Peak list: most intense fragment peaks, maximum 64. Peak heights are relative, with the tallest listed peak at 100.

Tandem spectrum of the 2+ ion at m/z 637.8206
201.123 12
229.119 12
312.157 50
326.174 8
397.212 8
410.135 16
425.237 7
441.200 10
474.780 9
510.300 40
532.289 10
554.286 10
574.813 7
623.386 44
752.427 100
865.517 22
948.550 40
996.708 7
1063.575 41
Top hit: IDT(+79.97)IEIITDR(+6.02)
Certainty: very high
PTMs: phosphorylation on T3 and a heavy SILAC label on R10; Chemical formula: C45[13C]6H90N13O22P; Precursor error: +0.3 ppm; Intensity explained: 93%; Backbone bonds with an ion: 6 of 9; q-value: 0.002; Protein match: Heterogeneous nuclear ribonucleoproteins A2/B1 (HNRNPA2B1, P22626); Residues the ladder does not order: I1-D2, T8-R10
Fragment assignments:
| m/z | ion |
|---|---|
| 201.12 | a2+ |
| 229.12 | b2+ |
| 312.16 | b3-H3PO4+ |
| 397.21 | y3+ |
| 410.14 | b3+ |
| 425.24 | b4-H3PO4+ |
| 474.78 | y8-H3PO4++ |
| 510.30 | y4+ |
| 532.29 | y9-H3PO4++ |
| 554.29 | b5-H3PO4+ |
| 623.39 | y5+ |
| 752.43 | y6+ |
| 865.52 | y7+ |
| 948.55 | y8-H3PO4+ |
| 1063.58 | y9-H3PO4+ |

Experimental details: Source organism: Homo sapiens. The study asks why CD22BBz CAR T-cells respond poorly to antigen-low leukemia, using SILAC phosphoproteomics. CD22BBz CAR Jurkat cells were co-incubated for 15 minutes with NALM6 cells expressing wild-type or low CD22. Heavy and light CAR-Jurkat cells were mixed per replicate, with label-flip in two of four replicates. Cleaved with trypsin. Which instrument? Q Exactive HF-X. Note that fragments of known charge are reported as if singly charged.